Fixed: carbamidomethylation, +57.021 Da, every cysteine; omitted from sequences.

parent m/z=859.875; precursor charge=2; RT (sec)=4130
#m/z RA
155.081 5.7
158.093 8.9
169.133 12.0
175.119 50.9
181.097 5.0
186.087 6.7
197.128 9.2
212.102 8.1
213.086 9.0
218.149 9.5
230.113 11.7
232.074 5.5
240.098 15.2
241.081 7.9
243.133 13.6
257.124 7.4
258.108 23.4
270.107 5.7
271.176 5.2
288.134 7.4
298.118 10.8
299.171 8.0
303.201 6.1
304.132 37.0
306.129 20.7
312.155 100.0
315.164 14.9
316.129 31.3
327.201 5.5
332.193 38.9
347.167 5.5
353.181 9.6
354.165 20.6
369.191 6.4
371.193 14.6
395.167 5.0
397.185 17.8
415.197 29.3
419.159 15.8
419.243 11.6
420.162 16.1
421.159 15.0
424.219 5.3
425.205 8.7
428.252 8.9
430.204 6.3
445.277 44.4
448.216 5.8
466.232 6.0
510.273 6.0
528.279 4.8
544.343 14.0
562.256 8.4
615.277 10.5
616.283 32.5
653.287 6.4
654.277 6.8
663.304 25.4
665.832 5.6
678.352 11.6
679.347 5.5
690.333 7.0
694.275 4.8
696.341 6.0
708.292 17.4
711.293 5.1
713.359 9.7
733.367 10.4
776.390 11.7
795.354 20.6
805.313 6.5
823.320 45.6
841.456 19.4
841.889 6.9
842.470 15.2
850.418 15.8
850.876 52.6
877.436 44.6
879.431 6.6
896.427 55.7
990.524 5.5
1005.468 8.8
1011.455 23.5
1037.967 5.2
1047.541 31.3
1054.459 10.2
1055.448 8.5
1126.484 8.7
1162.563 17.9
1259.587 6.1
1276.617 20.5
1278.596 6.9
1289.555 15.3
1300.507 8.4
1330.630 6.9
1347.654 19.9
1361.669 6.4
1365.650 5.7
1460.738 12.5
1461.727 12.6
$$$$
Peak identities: 175.119: y1 +R, 419.243: y3 +ML, 733.367: y6 +GQE, 896.427: y7 +Y, 1011.455: y8 +D, 1126.484: y9 +D, 1289.555: y10 +Y, 795.354: y13^2+ +SGR, 430.204: b4, 708.292: b6 +YD, 823.320: b7 +D, 1300.507: b11, 158.093: y1-NH3, 271.176: y2-NH3, 805.313: b7-H2O, 850.876: precursor-H2O^2+
Ranking:
- ESGRYDDYGQEMLR (99%)
Calculated monoisotopic mass: 1717.7366 Da | Cleavages seen: 8 of 13 | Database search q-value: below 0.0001 | Protein match: Proline--tRNA ligase (proS, Q5LUD3) | Position in protein: 82-95 | Neutral mass: 1717.735 Da | Stretches of unproven order: S2-R4, G9-E11, M12-L13
Apparently also in the isolation window: QELANDGITITNTGDR, charge 2, m/z 859.42; its peaks: 258.108: b2, 347.167: y3, 371.193: b3, 448.216: y4, 562.256: y5, 663.304: y6, 776.390: y7, 877.436: y8, 990.524: y9, 1047.541: y10, 1162.563: y11, 1276.617: y12, 1347.654: y13, 1460.738: y14

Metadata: The study's record names Alteromonas macleodii and Ruegeria pomeroyi DSS-3. The sample: strain: DSS-3; material: cells; medium: acetate. Proteolysis: trypsin. Note that the instrument was Orbitrap Fusion.